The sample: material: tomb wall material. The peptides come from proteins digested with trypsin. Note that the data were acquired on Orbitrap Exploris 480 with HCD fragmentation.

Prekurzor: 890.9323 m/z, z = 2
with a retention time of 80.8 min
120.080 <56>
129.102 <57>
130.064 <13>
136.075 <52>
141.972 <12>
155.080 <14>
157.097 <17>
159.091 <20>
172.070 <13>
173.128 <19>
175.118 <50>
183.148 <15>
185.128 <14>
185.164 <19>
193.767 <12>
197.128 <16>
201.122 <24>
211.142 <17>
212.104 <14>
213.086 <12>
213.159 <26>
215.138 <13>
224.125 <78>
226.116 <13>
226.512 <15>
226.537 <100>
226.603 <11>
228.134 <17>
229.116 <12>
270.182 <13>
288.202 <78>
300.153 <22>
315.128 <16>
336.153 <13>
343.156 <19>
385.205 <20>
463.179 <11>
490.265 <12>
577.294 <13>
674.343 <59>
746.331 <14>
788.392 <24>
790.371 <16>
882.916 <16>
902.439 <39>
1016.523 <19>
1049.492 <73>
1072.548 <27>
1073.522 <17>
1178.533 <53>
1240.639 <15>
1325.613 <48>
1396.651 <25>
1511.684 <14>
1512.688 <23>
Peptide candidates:
#1 GVIDAFEFNNPSSDIR	99%
Mods: none; Chemical formula: C78H117N21O27; Mass error: +4.1 ppm; Intensity explained: 55%; Bonds covered: 13 of 15; Neutral mass: 1779.850 Da; Residues whose order the peaks leave open: G1-V2, S13-D14
What each peak is:
| m/z | ion |
|---|---|
| 120.080 | imm. F |
| 129.102 | a2 |
| 157.097 | b2 |
| 175.118 | y1 |
| 185.164 | internal-VI-CO |
| 201.122 | internal-ID-CO |
| 212.104 | internal-NP |
| 213.159 | internal-VI |
| 229.116 | internal-ID |
| 270.182 | b3 |
| 288.202 | y2 |
| 300.153 | internal-IDA |
| 385.205 | b4 |
| 463.179 | internal-DAFE |
| 490.265 | y4 |
| 577.294 | y5 |
| 674.343 | y6 |
| 788.392 | y7 |
| 902.439 | y8 |
| 1049.492 | y9 |
| 1178.533 | y10 |
| 1325.613 | y11 |
| 1396.651 | y12 |
| 1511.684 | y13 |
| 1512.688 | y13 iso1 |